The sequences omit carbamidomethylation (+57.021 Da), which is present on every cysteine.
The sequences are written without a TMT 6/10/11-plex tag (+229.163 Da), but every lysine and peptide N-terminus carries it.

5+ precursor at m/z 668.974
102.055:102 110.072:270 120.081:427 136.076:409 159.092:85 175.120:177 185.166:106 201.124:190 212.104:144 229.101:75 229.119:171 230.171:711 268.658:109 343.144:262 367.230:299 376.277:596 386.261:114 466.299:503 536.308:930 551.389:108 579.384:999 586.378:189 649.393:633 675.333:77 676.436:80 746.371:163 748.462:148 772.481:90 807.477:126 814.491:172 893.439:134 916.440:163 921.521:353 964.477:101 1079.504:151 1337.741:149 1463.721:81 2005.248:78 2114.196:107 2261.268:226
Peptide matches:
1. HVIPMNPNTDDLFKAVGDGIVLCK (good)
Modifications: only the fixed ones | Molecular formula: C141[13C]12H249N34[15N]3O41S2 | Matched intensity: 74% | Bonds covered: 11 of 23 | Protein match: Plastin-3 (PLS3, P13797) | Organism: Homo sapiens
Fragment ions: {"376.277": "y1", "536.308": "y2", "268.658": "y2^2+", "649.393": "y3", "748.462": "y4", "367.230": "b1", "466.299": "b2", "579.384": "b3", "676.436": "b4", "807.477": "b5", "921.521": "b6", "1463.721": "b11", "1337.741": "b21-H2O^2+", "551.389": "a3", "201.124": "internal DL-CO", "212.104": "internal NP", "229.101": "internal PM", "229.119": "internal DL", "343.144": "internal PMN", "110.072": "immonium H", "120.081": "immonium F", "230.171": "cleaved tag"}

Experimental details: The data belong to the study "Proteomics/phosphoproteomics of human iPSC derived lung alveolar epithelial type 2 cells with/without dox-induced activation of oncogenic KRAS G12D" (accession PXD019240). The sample analysed here came from Homo sapiens. Experimental condition: strain: iPSC line with NKX2-1 GFP and SFTPC tdTomato reporters; material: iPSC-derived alveolar epithelial type 2 cells; genotype: doxycycline-inducible KRAS G12D in AAVS1; extract: whole proteome; tmt mix: doxycycline vs vehicle. The digest was prepared with trypsin. The spectra were recorded on Q Exactive HF-X. Processing: isotope clusters collapsed and converted to charge 1; other peaks left as measured.